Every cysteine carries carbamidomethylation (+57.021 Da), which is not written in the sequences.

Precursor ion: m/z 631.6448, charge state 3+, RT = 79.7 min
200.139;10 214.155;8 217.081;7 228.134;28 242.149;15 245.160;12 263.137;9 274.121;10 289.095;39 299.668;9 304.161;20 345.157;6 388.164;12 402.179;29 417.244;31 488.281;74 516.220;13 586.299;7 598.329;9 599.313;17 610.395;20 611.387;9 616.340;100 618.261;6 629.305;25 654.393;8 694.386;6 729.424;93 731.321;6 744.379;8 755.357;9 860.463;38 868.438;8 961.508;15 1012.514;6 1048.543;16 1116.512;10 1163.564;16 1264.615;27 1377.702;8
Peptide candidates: {"(+43.01)-ALCQITDSTMLQAIER": 0.99}
Mass error: -0.3 ppm | From protein: Coatomer subunit gamma-1 (COPG1, Q9Y678) | Measured neutral mass: 1891.913 Da | Order taken from the database: A1-L2, E15-R16
Fragment matches: 200.139 a2, 214.155 int. QI-CO, 217.081 int. TD, 228.134 b2, 242.149 int. QI, 274.121 int. LC, 289.095 int. CQ, 299.668 y5-H2O(2+), 304.161 y2, 388.164 b3, 402.179 int. LCQ, 417.244 y3, 488.281 y4, 516.220 b4, 598.329 y5-H2O, 599.313 y5-NH3, 616.340 y5, 629.305 b5, 729.424 y6, 744.379 y13-H2O(2+), 860.463 y7, 961.508 y8, 1048.543 y9, 1163.564 y10, 1264.615 y11, 1377.702 y12

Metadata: organism=Homo sapiens. Conditions of this sample: strain: BT-474; material: cultured breast cancer cells; extract: full proteome, hydrophilic strong anion exchange fractionation; fraction: 8. enzyme=trypsin. For these spectra the fragmentation method was HCD.